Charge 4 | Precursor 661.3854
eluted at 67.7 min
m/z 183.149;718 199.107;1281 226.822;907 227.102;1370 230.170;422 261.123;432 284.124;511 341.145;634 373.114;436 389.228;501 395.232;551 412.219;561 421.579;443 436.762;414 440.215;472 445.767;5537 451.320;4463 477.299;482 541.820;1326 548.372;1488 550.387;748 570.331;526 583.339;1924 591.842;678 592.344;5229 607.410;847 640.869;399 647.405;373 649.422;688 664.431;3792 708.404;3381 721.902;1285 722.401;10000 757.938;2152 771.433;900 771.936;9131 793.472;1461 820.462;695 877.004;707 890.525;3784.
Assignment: [TMTpro]-TDK[TMTpro]ETPYVPIPEGGVK[TMTpro]
Certainty: 99%
Other contenders: none
Elemental formula: C102[13C]21H199N21[15N]6O35; Monoisotopic mass: 2641.5149 Da; Matched intensity: 79%; Cleavages seen: 13 of 15; Measured neutral mass: 2641.512 Da
Peak annotations:
y1+ +K[TMTpro]	451.32
y2+ +V	550.39
y3+ +G	607.41
y4+ +G	664.43
y5+ +E	793.47
y6+ +P	890.53
y6++	445.77
b3++ +[TMTpro]-TDK[TMTpro]	477.30
b4++ +E	541.82
b5++ +T	592.34
b6++ +P	640.87
b7++ +Y	722.40
b8++ +V	771.94
b9++ +P	820.46
b10++ +I	877.00
y4-NH3+	647.41
y6-H2O++	436.76
b5-H2O++	583.34
internal-TP	199.11
internal-PE	227.10
internal-PY	261.12
internal-PEG	284.12
internal-PEGG	341.15
internal-PEGGV	440.22
internal-PYVPI	570.33

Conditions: Digest: trypsin. Spectrometer: Orbitrap Fusion Lumos.